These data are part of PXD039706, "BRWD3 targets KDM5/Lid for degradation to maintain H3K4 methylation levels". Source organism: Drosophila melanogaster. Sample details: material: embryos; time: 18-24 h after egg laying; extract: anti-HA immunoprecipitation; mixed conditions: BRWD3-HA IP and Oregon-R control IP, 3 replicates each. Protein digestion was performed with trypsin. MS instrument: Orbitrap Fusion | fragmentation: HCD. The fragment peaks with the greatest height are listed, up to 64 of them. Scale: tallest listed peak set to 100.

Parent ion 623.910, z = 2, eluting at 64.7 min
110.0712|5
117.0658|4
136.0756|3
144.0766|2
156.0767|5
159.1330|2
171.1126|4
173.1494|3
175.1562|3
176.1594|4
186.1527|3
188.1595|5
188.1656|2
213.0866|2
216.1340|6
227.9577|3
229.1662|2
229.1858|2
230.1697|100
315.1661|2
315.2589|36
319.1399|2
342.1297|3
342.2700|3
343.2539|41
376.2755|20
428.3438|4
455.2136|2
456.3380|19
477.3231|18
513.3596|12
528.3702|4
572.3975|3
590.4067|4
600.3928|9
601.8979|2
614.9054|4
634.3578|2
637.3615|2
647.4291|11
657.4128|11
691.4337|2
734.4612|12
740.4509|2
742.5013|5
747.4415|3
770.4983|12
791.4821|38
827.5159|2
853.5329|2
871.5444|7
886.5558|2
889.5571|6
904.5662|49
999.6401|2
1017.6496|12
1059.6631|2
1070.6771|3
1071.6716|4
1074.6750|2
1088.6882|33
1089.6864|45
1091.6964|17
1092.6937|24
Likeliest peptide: [+229.1629]-ILGSGLTK[+229.1629]
Reliability: 99%
Chemical formula: C51[13C]8H105N11[15N]2O15 | Calculated mass: 1245.8062 Da | Intensity explained: 65% | Cleavages seen: 7 of 7 | Protein match: T-complex protein 1 subunit theta (CCT8, Q7K3J0) | Residues: 207-214 | Protein's organism: Drosophila melanogaster
Ions assigned:
* 171.1126 = LG internal
* 230.1697 = intact tag
* 315.1661 = LGSG internal
* 315.2589 = a1
* 343.2539 = b1
* 376.2755 = y1
* 428.3438 = a2
* 456.3380 = b2
* 477.3231 = y2
* 513.3596 = b3
* 572.3975 = y3-H2O
* 590.4067 = y3
* 600.3928 = b4
* 614.9054 = prec-H2O^2
* 647.4291 = y4
* 657.4128 = b5
* 734.4612 = y5
* 742.5013 = a6
* 770.4983 = b6
* 791.4821 = y6
* 853.5329 = b7-H2O
* 871.5444 = b7
* 886.5558 = y7-H2O
* 904.5662 = y7